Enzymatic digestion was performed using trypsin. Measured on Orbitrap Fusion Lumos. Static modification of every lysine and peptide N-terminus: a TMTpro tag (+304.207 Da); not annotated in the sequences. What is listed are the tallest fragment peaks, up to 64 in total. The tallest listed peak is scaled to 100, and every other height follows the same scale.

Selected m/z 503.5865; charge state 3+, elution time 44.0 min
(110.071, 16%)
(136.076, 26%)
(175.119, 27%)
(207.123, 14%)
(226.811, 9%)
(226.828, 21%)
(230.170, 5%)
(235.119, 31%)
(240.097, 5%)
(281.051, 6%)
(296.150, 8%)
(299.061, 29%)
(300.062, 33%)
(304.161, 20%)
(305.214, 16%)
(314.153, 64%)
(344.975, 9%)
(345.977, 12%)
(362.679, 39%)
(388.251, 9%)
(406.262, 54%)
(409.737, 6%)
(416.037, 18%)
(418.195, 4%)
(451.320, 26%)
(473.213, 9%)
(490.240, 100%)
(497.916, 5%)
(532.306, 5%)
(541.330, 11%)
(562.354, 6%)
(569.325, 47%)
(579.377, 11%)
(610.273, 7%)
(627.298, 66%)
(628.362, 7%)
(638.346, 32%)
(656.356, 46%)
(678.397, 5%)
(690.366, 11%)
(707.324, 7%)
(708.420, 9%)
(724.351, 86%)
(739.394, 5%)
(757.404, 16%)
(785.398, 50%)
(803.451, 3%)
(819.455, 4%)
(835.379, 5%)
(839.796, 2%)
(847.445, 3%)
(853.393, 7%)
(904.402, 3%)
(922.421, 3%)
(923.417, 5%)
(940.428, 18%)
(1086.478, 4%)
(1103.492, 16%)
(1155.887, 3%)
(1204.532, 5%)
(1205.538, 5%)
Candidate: TYSEPHWER
Confidence: 99%
Modified residues: only the fixed ones
Chemical formula: C62[13C]7H98N16[15N]2O20
Calculated monoisotopic mass: 1507.7380 Da
Error: -0.2 ppm
Matched intensity: 74%
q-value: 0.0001
Measured neutral mass: 1507.738 Da
Interpreted peaks:
(110.071, 16%) imm(H)
(136.076, 26%) imm(Y)
(175.119, 27%) y1
(207.123, 14%) internal PH-CO
(226.811, 9%) ?
(226.828, 21%) ?
(230.170, 5%) ?
(235.119, 31%) internal PH
(240.097, 5%) ?
(281.051, 6%) ?
(296.150, 8%) ?
(299.061, 29%) ?
(300.062, 33%) ?
(304.161, 20%) y2
(305.214, 16%) cleaved tag
(314.153, 64%) y4++
(344.975, 9%) ?
(345.977, 12%) ?
(362.679, 39%) y5++
(388.251, 9%) ?
(406.262, 54%) b1
(409.737, 6%) ?
(416.037, 18%) ?
(418.195, 4%) y6-H2O++
(451.320, 26%) ?
(473.213, 9%) y3-NH3
(490.240, 100%) y3
(497.916, 5%) ?
(532.306, 5%) ?
(541.330, 11%) a2
(562.354, 6%) ?
(569.325, 47%) b2
(579.377, 11%) ?
(610.273, 7%) y4-NH3
(627.298, 66%) y4
(628.362, 7%) a3
(638.346, 32%) b3-H2O
(656.356, 46%) b3
(678.397, 5%) ?
(690.366, 11%) ?
(707.324, 7%) y5-NH3
(708.420, 9%) ?
(724.351, 86%) y5
(739.394, 5%) ?
(757.404, 16%) a4
(785.398, 50%) b4
(803.451, 3%) ?
(819.455, 4%) ?
(835.379, 5%) y6-H2O
(839.796, 2%) ?
(847.445, 3%) ?
(853.393, 7%) y6
(904.402, 3%) ?
(922.421, 3%) y7-H2O
(923.417, 5%) ?
(940.428, 18%) y7
(1086.478, 4%) ?
(1103.492, 16%) y8
(1155.887, 3%) ?
(1204.532, 5%) ?
(1205.538, 5%) ?